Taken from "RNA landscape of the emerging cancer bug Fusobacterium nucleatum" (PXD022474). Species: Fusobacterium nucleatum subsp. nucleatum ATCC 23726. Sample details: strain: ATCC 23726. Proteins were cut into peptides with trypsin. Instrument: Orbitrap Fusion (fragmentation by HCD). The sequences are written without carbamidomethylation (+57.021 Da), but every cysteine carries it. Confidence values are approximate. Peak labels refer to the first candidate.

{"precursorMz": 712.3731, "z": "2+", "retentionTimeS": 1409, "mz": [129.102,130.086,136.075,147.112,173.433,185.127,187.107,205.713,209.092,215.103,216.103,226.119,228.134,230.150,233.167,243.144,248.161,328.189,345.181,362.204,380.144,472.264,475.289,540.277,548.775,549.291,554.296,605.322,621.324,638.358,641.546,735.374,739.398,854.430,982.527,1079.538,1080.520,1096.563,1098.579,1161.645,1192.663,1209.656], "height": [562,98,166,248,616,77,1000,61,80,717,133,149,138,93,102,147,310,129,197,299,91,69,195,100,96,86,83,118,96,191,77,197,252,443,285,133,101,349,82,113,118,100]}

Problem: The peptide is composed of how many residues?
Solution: A total of 12 residues.

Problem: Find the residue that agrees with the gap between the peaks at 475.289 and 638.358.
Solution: It works out to 163.069, which fits tyrosine (Y) (residue mass 163.063).

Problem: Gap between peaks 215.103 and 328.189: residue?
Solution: Difference 113.086, in line with leucine or isoleucine (L/I) (residue mass 113.084).

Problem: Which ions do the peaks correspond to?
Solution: 147.112 -> y1, 248.161 -> y2, 362.204 -> y3, 475.289 -> y4, 638.358 -> y5, 739.398 -> y6, 854.430 -> y7, 982.527 -> y8, 1096.563 -> y9, 548.775 -> y9++, 1209.656 -> y10, 605.322 -> y10++, 215.103 -> b2, 328.189 -> b3, 129.102 -> y1-H2O, 130.086 -> y1-NH3, 230.150 -> y2-H2O, 345.181 -> y3-NH3, 621.324 -> y5-NH3, 1079.538 -> y9-NH3, 540.277 -> y9-NH3++, 187.107 -> a2, 228.134 -> internal LN, 243.144 -> internal NK, 380.144 -> internal DTY, 136.075 -> Y immonium

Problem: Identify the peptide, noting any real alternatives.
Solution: DVLNKDTYLNTK
P(correct): 0.99

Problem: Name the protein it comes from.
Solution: Phophatidylinositol-4-phosphate 5-kinase (HMPREF0397_0610, D5RBM5), residues 186 to 197.

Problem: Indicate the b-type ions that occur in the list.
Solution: b2 and b3.

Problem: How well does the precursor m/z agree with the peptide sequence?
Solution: Error -2.7 ppm vs. calculated m/z 712.3750.

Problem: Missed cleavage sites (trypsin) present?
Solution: The enzyme failed to cut after K5, giving a count of 1.